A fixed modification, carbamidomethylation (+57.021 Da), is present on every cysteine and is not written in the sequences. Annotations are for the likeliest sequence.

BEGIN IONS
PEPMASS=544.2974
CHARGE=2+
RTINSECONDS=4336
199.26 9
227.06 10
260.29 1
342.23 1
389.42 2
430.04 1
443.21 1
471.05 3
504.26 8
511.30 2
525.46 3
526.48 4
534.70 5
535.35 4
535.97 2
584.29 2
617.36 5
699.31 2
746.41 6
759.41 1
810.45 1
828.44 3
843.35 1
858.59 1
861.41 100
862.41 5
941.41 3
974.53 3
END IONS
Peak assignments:
  260.29 y2 +LK
  504.26 y4 +DE
  617.36 y5 +L
  746.41 y6 +E
  861.41 y7 +D
  974.53 y8 +I
  227.06 b2 +LI
  342.23 b3 +D
  584.29 b5 +EL
  699.31 b6 +D
  828.44 b7 +E
  941.41 b8 +L
  199.26 a2
  535.35 precursor-H2O²⁺
  862.41 y7 M+1
What it could be: {"LIDELDELK": "confident"}
Molecular formula: C48H82N10O18 | Monoisotopic mass: 1086.5809 Da | Share of listed intensity explained: 86% | Bonds covered: 8 of 8 | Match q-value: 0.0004 | Species: Saccharomyces cerevisiae

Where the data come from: Sample species: Saccharomyces cerevisiae. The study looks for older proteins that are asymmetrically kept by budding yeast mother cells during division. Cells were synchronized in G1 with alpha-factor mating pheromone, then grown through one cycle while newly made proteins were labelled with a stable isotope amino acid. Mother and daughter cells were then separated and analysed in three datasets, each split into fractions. Experimental condition: material: daughter cells; treatment: alpha-factor synchronization; time: one cell cycle after G1 release; fraction: fraction 2. Enzymatic digestion was performed using trypsin. Data were collected on LTQ Orbitrap. Fragment masses are of low resolution, good to about 0.5 m/z.